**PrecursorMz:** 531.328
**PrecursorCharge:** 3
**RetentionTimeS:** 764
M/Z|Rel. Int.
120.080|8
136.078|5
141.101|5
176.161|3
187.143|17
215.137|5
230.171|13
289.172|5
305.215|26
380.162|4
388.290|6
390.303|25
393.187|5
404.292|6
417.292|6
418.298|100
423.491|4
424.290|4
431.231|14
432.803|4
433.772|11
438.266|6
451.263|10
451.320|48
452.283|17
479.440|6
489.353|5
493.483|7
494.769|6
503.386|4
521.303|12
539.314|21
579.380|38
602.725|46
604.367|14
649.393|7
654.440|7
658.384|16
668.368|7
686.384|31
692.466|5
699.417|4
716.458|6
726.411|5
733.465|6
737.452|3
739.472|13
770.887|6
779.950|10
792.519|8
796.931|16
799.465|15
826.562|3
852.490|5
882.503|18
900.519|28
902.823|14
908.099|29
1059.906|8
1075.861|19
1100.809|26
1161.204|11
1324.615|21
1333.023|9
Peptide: (tmtpro)-FSFITLGAK(tmtpro) (0.99)
Calculated mass: 1590.9631 Da | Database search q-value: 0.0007 | From protein: Signal-induced proliferation-associated 1-like protein 2 (SIPA1L2, Q9P2F8) | Measured neutral mass: 1590.962 Da | Stretches of unproven order: G7-A8
Identified fragments: [(451.320, "y1"), (579.380, "y3"), (686.384, "b3"), (900.519, "b5"), (305.215, "cleaved tag"), (539.314, "b2"), (882.503, "b5-H2O"), (452.283, "b1"), (658.384, "a3"), (799.465, "b4"), (521.303, "b2-H2O"), (120.080, "imm F"), (668.368, "b3-H2O"), (692.466, "y4"), (424.290, "a1")]

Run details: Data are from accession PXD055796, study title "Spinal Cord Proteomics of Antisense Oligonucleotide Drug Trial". The biological material was derived from Homo sapiens. Protein digestion was performed with trypsin. Spectra from Orbitrap Astral, fragmentation method HCD.